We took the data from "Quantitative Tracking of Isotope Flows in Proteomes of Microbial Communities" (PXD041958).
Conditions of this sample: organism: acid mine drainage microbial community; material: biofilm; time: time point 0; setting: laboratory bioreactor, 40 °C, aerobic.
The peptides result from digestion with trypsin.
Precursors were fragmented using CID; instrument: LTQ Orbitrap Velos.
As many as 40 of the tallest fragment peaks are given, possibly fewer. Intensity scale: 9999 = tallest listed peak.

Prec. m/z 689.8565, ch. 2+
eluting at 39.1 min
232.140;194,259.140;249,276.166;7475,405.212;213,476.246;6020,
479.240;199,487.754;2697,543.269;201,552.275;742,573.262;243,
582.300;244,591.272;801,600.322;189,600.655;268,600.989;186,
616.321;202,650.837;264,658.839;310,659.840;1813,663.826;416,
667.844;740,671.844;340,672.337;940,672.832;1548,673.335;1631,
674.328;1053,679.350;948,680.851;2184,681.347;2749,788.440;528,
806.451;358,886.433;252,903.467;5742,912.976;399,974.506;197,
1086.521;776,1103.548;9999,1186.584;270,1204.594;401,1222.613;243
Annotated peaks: 476.246 [y4] | 591.272 [y5] | 616.321 [y10^2+] | 405.212 [b3] | 788.440 [b6] | 903.467 [b7] | 974.506 [b8] | 487.754 [b8^2+] | 1103.548 [b9] | 552.275 [b9^2+] | 1204.594 [b10] | 573.262 [y5-H2O] | 886.433 [b7-NH3] | 479.240 [b8-NH3^2+] | 1086.521 [b9-NH3] | 543.269 [b9-H2O^2+] | 1186.584 [b10-H2O] | 680.851 [prec-H2O^2+] | 681.347 [prec-NH3^2+]
Match: FKENLRDAETR
How sure: 0.99
Not ruled out: none in contention
Modifications: none
Calculated mass: 1377.7001 Da
Mass error: -1.2 ppm
Explained intensity: 63%
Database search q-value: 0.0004
Order taken from the database: K2-E3, N4-R6